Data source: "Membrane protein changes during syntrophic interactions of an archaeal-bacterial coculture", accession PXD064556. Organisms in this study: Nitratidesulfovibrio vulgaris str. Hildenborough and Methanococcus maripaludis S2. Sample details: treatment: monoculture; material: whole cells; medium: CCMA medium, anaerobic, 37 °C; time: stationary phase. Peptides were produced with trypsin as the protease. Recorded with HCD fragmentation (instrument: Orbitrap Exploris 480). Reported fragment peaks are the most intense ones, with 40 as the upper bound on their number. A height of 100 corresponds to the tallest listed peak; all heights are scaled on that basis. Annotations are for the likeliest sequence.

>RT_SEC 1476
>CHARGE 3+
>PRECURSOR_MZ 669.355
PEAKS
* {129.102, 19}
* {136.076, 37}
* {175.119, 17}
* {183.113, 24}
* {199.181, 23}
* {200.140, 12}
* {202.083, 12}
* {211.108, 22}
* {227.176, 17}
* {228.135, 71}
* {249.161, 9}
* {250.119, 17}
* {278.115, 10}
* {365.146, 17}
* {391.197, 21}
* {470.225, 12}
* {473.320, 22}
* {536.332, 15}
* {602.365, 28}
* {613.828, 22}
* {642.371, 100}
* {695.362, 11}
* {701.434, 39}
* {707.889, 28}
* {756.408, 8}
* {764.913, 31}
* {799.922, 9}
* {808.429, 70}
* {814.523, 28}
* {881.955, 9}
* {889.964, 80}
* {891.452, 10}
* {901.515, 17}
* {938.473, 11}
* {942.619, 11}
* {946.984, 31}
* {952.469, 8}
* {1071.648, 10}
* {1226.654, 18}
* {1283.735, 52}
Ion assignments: y1 +R = 175.119; y4 +GIK = 473.320; y5 +E = 602.365; y6 +V = 701.434; y7 +I = 814.523; y8 +K = 942.619; y9 +E = 1071.648; y9++ = 536.332; y11 +PD = 1283.735; y11++ = 642.371; y12++ +M = 707.889; y13++ +N = 764.913; y14++ +S = 808.429; y15++ +Y = 889.964; y16++ +N = 946.984; b2 +LN = 228.135; b3 +Y = 391.197; y13-NH3++ = 756.408; y14-NH3++ = 799.922; y16-NH3++ = 938.473; b2-NH3 = 211.108; a2 = 200.140; int SN = 202.083; int NY-CO = 250.119; int NY = 278.115; int NYS = 365.146; int PDEK = 470.225; immonium Y = 136.076
Candidates, best first:
1. LNYSNMPDEKIVEGIKR, probability 99%
PTMs: none; Theoretical neutral mass: 2005.0303 Da; Protein match: Aminotransferase (Subgroup I) (MMP0096, Q6M122); Protein positions: 369-385; Species: Methanococcus maripaludis; Neutral mass: 2005.043 Da